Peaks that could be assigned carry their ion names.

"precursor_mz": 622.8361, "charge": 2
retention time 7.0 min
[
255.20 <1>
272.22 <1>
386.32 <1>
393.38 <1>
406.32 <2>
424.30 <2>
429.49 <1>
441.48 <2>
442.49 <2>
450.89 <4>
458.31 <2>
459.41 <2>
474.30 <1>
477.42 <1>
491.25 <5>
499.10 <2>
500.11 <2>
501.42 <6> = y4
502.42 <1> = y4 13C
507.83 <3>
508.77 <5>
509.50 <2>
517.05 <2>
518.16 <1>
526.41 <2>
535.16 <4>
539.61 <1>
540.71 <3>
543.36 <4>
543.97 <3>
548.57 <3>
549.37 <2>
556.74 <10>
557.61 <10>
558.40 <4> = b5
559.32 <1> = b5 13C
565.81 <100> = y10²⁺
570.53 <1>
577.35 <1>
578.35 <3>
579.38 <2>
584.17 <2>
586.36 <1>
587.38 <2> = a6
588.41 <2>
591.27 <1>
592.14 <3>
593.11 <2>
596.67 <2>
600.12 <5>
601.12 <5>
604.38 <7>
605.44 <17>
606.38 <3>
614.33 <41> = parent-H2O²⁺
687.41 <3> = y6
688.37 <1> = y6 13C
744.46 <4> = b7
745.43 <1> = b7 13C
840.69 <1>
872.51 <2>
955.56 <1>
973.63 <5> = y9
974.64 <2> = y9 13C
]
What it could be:
1) DRTGKGERNVL	confident
Molecular formula: C50H89N19O18; Error: -4.5 ppm; Explained intensity: 53%; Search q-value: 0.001; Protein's organism: Homo sapiens; Measured neutral mass: 1243.658 Da

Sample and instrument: This one is from Homo sapiens. Experimental condition: strain: MCF-10A; material: cells, GFP-CELF1 immunoprecipitate gel band; genotype: overexpression of GFP-tagged wild-type CELF1; extract: chymotrypsin digest. The peptides come from proteins digested with chymotrypsin. MS instrument: Orbitrap Fusion Lumos | fragmentation: CID. Low-resolution MS/MS; allow 0.5 m/z on fragment masses.